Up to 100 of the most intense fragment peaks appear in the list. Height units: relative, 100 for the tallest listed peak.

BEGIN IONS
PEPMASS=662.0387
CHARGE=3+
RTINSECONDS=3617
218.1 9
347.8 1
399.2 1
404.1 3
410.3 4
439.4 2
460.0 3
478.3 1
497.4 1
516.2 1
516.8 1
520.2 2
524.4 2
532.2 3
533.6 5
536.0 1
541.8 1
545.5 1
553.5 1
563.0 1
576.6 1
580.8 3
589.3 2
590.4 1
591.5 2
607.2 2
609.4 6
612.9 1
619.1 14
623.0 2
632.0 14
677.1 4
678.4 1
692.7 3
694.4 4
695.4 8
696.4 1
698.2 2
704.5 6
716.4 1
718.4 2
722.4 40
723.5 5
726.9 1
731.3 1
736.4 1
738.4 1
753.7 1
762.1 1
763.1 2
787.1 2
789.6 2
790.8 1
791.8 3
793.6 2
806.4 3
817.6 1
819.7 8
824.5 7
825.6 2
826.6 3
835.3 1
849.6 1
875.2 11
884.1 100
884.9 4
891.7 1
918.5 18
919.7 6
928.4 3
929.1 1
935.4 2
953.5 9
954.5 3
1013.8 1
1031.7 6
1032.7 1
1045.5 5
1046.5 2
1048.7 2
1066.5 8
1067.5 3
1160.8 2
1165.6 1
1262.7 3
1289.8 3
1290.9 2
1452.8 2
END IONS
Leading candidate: ELRPLIPVLEEYKADAK
Confidence in the match: 0.99
Formula: C91H150N22O27
Cleavages seen: 13 of 16
Order taken from the database: L2-R3, P4-L5, A16-K17
Ion assignments: {"884.1": "b15++", "722.4": "b6", "918.5": "b8", "632.0": "y11++", "619.1": "y16+++", "875.2": "b15-H2O++", "218.1": "y2", "953.5": "y8", "1066.5": "y9", "695.4": "y6", "824.5": "y7", "1031.7": "b9", "704.5": "b6-H2O", "609.4": "b5", "533.6": "y9++", "723.5": "b6 M+1", "410.3": "b7++", "694.4": "a6", "1262.7": "y11", "580.8": "b10++", "826.6": "b14++", "460.0": "b8++", "532.2": "y5", "806.4": "y7-H2O", "1067.5": "y9 M+1", "404.1": "y4", "1289.8": "b11", "954.5": "y8 M+1", "793.6": "y14++", "1290.9": "b11 M+1", "825.6": "y7 M+1", "1032.7": "b9 M+1", "696.4": "y6 M+1"}

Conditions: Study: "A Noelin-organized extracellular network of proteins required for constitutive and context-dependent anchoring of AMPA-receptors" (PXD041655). Organisms in this study: Mus musculus and Rattus norvegicus. Protein digestion was performed with trypsin. Which fragmentation method? CID. Fragment m/z values are accurate only to about 0.5.